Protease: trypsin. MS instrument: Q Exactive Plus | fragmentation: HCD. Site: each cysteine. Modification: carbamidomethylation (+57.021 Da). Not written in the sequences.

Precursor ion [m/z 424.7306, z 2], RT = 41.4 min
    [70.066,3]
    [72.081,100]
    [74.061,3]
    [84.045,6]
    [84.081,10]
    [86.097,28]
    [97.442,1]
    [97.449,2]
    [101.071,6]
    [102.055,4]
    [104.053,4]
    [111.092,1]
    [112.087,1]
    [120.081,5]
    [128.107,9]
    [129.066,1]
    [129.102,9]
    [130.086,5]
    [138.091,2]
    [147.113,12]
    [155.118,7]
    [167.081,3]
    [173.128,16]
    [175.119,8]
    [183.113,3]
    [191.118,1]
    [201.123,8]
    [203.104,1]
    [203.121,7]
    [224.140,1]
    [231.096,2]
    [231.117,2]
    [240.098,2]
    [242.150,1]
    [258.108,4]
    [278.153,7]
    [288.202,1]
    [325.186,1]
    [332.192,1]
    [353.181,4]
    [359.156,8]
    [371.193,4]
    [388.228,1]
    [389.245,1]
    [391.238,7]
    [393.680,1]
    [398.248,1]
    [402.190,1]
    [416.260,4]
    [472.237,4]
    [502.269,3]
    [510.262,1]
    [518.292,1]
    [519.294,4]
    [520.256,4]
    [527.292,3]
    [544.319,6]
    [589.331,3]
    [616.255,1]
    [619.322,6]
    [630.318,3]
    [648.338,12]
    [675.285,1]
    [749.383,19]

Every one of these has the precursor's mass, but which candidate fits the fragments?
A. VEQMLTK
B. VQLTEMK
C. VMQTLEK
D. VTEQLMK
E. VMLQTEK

(D)
Looking at matched b and y ions, we get 2 for A, 3 for B, 4 for C, 7 for D and 3 for E.

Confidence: 0.99
Assignments: [(72.081, "imm. V"), (86.097, "imm. L/I"), (749.383, "y6"), (173.128, "a2"), (648.338, "y5"), (147.113, "y1"), (84.081, "imm. K-NH3"), (129.102, "y1-H2O"), (359.156, "int TEQ"), (201.123, "b2"), (278.153, "y2"), (391.238, "y3"), (101.071, "imm. Q"), (84.045, "imm. E-H2O"), (130.086, "y1-NH3"), (472.237, "int TEQL"), (371.193, "int EQL"), (102.055, "imm. E"), (258.108, "int EQ"), (519.294, "y4"), (353.181, "int EQL-H2O"), (104.053, "imm. M"), (183.113, "b2-H2O"), (74.061, "imm. T"), (502.269, "y4-NH3"), (240.098, "int EQ-H2O"), (231.096, "int TE"), (203.104, "int TE-CO"), (242.150, "int QL")]